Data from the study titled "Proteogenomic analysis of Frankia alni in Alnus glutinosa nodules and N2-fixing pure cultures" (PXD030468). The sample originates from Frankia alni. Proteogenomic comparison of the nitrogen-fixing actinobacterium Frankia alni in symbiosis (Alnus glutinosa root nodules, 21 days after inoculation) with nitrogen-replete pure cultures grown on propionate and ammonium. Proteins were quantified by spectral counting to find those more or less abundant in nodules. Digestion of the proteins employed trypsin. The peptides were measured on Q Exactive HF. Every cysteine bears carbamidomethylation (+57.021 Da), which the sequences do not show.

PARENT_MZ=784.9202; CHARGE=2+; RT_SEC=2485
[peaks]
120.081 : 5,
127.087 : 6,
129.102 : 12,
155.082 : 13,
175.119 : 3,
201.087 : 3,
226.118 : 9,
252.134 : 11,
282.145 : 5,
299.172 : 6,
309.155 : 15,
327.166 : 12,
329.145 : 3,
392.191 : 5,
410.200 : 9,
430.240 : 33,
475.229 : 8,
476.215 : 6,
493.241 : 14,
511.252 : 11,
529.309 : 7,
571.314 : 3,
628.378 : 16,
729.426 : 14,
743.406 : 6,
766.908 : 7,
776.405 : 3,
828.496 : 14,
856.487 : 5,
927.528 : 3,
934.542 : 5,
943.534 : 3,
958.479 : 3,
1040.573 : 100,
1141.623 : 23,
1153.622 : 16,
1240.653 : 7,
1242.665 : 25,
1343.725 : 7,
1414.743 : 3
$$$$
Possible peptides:
- GPATTTPDVSIVPTGR 99%
Precursor error: +3.4 ppm
Explained intensity: 69%
Cleavages seen: 10 of 15
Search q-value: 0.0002
Observed mass: 1567.826 Da
Order not shown by the fragments: G1-P2, P7-D8, S10-I11, P13-G15
Fragment assignments: 127.09 a2; 155.08 b2; 175.12 y1; 226.12 b3; 299.17 a4; 309.16 b4-H2O; 327.17 b4; 410.20 b5-H2O; 430.24 y4; 511.25 b6-H2O; 529.31 y5; 571.31 y11²⁺; 729.43 y7; 776.41 p-NH3²⁺; 828.50 y8; 1040.57 y10; 1141.62 y11; 1242.67 y12; 1343.73 y13; 1414.74 y14